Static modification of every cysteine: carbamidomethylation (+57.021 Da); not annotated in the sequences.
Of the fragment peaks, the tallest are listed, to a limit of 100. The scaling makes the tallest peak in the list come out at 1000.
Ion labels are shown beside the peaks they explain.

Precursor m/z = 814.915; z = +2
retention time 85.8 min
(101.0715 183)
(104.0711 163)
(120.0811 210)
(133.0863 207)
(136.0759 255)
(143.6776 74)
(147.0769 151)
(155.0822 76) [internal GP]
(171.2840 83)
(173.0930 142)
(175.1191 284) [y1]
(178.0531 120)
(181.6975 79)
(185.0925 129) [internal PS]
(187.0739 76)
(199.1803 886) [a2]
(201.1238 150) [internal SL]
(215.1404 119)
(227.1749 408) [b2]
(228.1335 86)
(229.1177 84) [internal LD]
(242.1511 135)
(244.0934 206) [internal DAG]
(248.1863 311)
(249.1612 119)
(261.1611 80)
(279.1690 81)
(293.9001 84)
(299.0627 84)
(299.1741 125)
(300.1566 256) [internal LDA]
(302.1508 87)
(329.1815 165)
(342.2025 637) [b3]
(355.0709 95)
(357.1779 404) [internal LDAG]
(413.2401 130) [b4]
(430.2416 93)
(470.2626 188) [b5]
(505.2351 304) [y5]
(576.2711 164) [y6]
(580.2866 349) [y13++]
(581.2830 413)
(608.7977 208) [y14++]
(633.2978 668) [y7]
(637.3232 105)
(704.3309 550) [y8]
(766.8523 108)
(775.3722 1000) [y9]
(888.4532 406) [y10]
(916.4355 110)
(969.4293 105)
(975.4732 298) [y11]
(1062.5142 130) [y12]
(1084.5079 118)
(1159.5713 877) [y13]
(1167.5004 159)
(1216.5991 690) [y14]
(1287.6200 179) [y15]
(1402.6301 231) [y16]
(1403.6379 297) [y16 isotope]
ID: ILDAGPSSLAAGAGGSER - 99%
Modified residues: none; Molecular formula: C67H113N21O26; Calculated monoisotopic mass: 1627.8166 Da; Explained intensity: 69%; Bonds covered: 13 of 17; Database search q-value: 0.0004; Order not shown by the fragments: G14-E17

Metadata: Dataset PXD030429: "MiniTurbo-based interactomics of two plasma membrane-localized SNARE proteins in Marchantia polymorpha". In terms of species, the sample is from Marchantia polymorpha. The protease here was trypsin. Fragment spectra were generated by HCD and measured on Q Exactive.